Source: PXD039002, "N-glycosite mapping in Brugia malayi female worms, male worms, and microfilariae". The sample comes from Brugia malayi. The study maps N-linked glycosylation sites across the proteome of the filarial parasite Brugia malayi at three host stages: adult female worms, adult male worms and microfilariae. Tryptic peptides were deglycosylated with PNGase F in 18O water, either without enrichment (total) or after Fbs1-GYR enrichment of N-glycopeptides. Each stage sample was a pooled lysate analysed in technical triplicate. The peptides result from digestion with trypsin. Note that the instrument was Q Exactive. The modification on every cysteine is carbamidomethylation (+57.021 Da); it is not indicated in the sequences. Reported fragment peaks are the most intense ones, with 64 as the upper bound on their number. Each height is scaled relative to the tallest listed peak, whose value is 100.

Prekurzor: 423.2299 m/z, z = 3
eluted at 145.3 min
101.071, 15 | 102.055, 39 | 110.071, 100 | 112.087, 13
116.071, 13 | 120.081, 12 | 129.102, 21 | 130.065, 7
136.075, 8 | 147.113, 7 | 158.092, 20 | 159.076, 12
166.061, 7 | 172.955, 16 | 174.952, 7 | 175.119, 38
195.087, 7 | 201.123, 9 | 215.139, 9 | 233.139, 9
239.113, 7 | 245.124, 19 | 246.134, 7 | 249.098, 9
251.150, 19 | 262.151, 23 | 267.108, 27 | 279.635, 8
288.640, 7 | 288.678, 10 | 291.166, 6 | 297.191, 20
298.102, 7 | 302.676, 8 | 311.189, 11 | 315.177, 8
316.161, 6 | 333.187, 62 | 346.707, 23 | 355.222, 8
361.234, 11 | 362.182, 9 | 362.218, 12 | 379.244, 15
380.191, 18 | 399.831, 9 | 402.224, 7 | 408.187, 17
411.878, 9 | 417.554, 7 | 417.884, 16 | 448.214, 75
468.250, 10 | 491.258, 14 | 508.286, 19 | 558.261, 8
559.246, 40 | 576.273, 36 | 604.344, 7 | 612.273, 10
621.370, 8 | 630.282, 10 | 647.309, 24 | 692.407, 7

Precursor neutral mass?
1266.668 Da, calculated as (m/z − 1.00728) × 3.

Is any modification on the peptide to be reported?
No reportable modification.

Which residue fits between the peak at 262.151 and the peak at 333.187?
It works out to 71.036, which fits alanine (A) (residue mass 71.037).

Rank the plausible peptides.
KLHELAQDASR
How sure: confident, 99%

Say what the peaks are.
101.071: Imm-Q
102.055: Imm-E
110.071: Imm-H
112.087: Imm-R-NH3
158.092: y1-NH3
159.076: internal AS
175.119: y1
239.113: internal HE-CO
245.124: y2-NH3
246.134: b4-NH3 2+
249.098: internal HE-H2O
251.150: internal LH
262.151: y2
267.108: internal HE
279.635: y5-H2O 2+
288.640: y5 2+
302.676: b5-NH3 2+
311.189: b5 2+
315.177: y3-H2O
316.161: y3-NH3
333.187: y3
346.707: b6 2+
361.234: b3-H2O
362.182: internal LHE-H2O
362.218: b3-NH3
379.244: b3
380.191: internal LHE
402.224: b7-NH3 2+
417.554: parent-NH3 3+
448.214: y4
468.250: b8 2+
491.258: b4-NH3
508.286: b4
558.261: y5-H2O
559.246: y5-NH3
576.273: y5
604.344: b5-NH3
621.370: b5
630.282: y6-NH3
647.309: y6
692.407: b6

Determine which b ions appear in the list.
b3, b4, b5, b6 and b8.